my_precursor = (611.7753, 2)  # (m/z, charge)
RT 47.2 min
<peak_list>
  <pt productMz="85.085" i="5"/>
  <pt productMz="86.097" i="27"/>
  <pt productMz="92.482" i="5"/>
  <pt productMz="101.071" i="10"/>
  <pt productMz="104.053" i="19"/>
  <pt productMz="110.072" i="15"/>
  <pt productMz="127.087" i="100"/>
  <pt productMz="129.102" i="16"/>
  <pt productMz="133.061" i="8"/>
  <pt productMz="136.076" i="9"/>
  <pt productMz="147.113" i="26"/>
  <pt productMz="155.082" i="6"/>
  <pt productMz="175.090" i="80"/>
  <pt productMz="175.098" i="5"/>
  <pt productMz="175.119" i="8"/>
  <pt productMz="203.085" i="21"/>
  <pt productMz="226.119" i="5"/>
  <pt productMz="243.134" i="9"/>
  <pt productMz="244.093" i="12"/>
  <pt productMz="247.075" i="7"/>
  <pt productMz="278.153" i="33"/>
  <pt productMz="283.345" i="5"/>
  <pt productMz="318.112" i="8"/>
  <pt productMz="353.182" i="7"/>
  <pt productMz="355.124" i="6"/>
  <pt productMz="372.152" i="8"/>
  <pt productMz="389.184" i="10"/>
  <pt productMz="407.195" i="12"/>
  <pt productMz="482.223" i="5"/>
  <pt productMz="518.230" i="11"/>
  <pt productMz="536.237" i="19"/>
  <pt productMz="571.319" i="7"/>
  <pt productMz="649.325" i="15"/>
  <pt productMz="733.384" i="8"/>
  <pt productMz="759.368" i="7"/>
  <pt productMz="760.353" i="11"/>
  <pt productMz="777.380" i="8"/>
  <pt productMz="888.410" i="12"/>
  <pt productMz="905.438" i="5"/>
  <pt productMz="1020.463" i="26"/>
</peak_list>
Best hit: AMDQQLEEMK (confidence 99%)
Modifications: none
Error: -0.7 ppm
Backbone bonds with an ion: 8 of 9
From protein: Myosin-9 (LOC127357124, A0A8C4IEE6)
Protein's organism: Dicentrarchus labrax
Measured neutral mass: 1221.536 Da
Residues the ladder does not order: A1-M2
Matched peaks:
147.113  y1 +K
278.153  y2 +M
407.195  y3 +E
536.237  y4 +E
649.325  y5 +L
777.380  y6 +Q
905.438  y7 +Q
1020.463  y8 +D
203.085  b2 +AM
318.112  b3 +D
129.102  y1-H2O
389.184  y3-H2O
518.230  y4-H2O
759.368  y6-H2O
760.353  y6-NH3
888.410  y7-NH3
175.090  a2
243.134  LE internal
244.093  DQ internal
247.075  MD internal
372.152  DQQ internal
86.097  imm L/I
101.071  imm Q
104.053  imm M

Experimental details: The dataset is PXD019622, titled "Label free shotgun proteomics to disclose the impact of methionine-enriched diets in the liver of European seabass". Species: Dicentrarchus labrax. Sample conditions: material: liver; time: 85 days of feeding. Proteolysis: trypsin. The peptides were measured on Q Exactive.